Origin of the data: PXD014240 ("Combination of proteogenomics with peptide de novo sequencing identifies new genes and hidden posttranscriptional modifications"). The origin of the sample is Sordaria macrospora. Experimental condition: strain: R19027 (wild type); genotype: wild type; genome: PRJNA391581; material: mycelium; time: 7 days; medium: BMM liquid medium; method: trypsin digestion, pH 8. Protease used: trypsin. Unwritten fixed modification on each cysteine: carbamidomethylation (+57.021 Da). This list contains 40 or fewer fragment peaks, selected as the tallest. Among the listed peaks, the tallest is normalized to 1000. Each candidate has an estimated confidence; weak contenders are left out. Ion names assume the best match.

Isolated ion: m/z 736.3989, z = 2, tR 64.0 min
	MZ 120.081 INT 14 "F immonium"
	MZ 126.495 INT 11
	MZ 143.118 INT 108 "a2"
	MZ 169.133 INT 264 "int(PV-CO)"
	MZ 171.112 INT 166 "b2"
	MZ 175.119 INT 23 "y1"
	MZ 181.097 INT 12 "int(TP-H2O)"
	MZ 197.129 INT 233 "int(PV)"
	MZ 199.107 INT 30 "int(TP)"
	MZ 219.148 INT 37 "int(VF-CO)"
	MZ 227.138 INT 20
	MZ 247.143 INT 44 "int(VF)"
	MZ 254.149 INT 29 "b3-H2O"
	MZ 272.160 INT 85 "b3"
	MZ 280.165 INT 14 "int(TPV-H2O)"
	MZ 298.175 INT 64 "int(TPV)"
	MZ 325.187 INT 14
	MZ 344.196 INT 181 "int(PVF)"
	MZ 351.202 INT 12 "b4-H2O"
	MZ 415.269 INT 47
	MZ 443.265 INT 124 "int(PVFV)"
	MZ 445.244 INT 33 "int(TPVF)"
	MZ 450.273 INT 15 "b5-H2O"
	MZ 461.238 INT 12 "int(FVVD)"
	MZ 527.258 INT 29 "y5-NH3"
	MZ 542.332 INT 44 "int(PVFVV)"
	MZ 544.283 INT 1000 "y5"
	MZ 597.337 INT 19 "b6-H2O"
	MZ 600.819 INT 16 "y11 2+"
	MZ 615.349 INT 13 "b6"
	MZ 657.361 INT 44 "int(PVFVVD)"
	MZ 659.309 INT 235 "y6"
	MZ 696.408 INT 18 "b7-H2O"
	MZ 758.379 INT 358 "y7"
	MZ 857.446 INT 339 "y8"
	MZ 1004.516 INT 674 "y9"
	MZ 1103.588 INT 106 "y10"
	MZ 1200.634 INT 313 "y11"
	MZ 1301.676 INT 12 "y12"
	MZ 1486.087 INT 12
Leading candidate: GITPVFVVDPTNGR (prob. 99%)
Molecular formula: C66H106N18O20 | Precursor mass error: +0.1 ppm | Intensity explained: 98% | Bond coverage: 9 of 13 | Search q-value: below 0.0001 | Protein match: Mannose-1-phosphate guanyltransferase (SMACR_08304, A0A8S8ZQ17) | Location: 191-204 | Organism: Sordaria macrospora | Precursor neutral mass: 1470.783 Da